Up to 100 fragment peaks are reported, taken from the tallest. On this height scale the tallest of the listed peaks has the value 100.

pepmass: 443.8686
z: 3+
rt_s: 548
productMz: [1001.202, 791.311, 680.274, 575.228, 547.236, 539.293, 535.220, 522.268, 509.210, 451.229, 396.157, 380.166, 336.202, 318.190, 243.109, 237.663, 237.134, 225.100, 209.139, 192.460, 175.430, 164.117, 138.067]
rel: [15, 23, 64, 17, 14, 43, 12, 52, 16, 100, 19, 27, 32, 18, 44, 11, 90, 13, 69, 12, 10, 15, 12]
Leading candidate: HVVDAQGNEHHS [99%]
Formula: C54H80N20O20
Theoretical neutral mass: 1328.5858 Da
Precursor error: -1.4 ppm
Backbone bonds with an ion: 8 of 11
Protein match: Uncharacterized protein (RvY_17964-1, A0A1D1W425)
Residues: 10-21
Order not shown by the fragments: H1-V2, G7-N8, H11-S12
Ions assigned:
  209.139 a2
  225.100 y2-H2O
  237.134 b2
  243.109 y2
  318.190 b3-H2O
  336.202 b3
  380.166 y3
  396.157 y7-NH3^2
  451.229 b4
  509.210 y4
  522.268 b5
  547.236 y10^2
  680.274 y6
  791.311 y7-NH3

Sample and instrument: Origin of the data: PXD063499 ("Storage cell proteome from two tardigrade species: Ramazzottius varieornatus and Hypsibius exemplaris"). The study covers Ramazzottius varieornatus and Hypsibius exemplaris. Two tardigrade species with different desiccation tolerance were compared by proteomics of their isolated storage cells, aiming to identify protein differences that could explain the tolerance disparity. Storage cells were isolated from starved adult animals of each species. Conditions of this sample: material: storage cells; treatment: starved 48 h. Digestion: trypsin. The instrument in this experiment was Orbitrap Exploris 480; ions were fragmented by HCD.